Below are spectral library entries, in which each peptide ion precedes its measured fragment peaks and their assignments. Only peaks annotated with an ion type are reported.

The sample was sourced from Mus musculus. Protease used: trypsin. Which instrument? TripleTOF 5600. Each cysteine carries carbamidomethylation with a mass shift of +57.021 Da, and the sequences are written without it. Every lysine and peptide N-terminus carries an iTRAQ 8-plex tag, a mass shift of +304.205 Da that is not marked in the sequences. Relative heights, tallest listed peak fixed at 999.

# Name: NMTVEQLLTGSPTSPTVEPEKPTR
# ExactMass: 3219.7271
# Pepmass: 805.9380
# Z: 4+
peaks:
171.112   203 (int PT-CO) / 175.120   219 (y1) /
181.097   361 (int PT-H2O) / 199.109   221 (int PT) /
258.111   211 (int EQ) / 373.220   250 (y3) /
419.248   558 (b1) / 550.288   301 (b2) /
633.329   290 (b3-H2O) / 651.344   759 (b3) /
729.407   201 (y10²⁺) / 750.409   733 (b4) /
871.984   164 (y13²⁺) / 879.458   570 (b5) /
1007.519   999 (b6) / 1031.609   841 (y6) /
1120.610   397 (b7) / 1160.662   221 (y7) /
1259.725   182 (y8)
//
Probability correct: 0.99

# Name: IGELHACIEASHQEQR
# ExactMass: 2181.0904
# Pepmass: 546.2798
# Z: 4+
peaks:
110.072   999 (Imm-H) / 175.118   209 (y1) /
303.176   128 (y2) / 305.210   189 (intact tag) /
418.295   285 (b1) / 475.319   170 (b2) /
560.279   251 (y4) / 576.358   102 (a3) /
604.354   365 (b3) / 717.446   261 (b4) /
854.502   129 (b5)
//
Probability correct: 0.99